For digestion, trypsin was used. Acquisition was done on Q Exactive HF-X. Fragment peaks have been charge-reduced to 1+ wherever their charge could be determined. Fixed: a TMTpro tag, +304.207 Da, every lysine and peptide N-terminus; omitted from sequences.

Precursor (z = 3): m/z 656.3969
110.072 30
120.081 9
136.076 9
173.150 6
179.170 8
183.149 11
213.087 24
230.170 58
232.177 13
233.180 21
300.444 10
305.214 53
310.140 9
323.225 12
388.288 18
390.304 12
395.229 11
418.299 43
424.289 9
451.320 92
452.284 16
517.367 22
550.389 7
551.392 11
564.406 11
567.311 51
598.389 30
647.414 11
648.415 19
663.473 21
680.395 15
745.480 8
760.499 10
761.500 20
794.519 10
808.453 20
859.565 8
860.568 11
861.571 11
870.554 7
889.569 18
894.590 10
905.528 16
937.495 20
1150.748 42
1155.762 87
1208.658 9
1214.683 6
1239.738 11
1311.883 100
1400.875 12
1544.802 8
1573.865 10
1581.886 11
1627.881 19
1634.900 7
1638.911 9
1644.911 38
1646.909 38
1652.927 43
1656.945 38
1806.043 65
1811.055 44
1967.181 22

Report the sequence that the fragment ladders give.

The precursor is at m/z 656.3969, its charge is 3+, and its neutral mass is 1966.169 Da.

y fragments, read from the C-terminus, starting with one water and one proton (19.018):
y1 451.320: +432.302 = K(+304.21)
y2 598.389: +147.069 = F
y ion 1400.875: +802.486 = an unassigned stretch
The whole peptide (MH+) lies 566.30 above the last y ion, matching a gap consistent with D + F, or M + M, after taking off the terminal +304.21

With a proton (1.007) as the starting point, the b ladder from the N-terminus reads:
b1 452.284: +451.277 = F with the terminal +304.21
b2 567.311: +115.027 = D
b3 680.395: +113.084 = L/I
b4 808.453: +128.058 = Q
b5 937.495: +129.042 = E
The whole peptide (MH+ - H2O) lies 1011.67 above the last b ion, matching an unassigned stretch

From b 937.495, y 598.389 and the neutral mass: 432.30 = K(+304.21)

We match the spectrum to FDLQEKFK, calculated mass 1966.171 Da. Note that the steps do not separate L from I.

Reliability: almost certain, 99%
Fragment assignments: y1 at 451.320; intact tag at 305.214; b2 at 567.311; y2 at 598.389; parent at 1967.181; b5 at 937.495; b4 at 808.453; b1 at 452.284; b3 at 680.395; y6 at 1400.875; a1 at 424.289; imm(F) at 120.081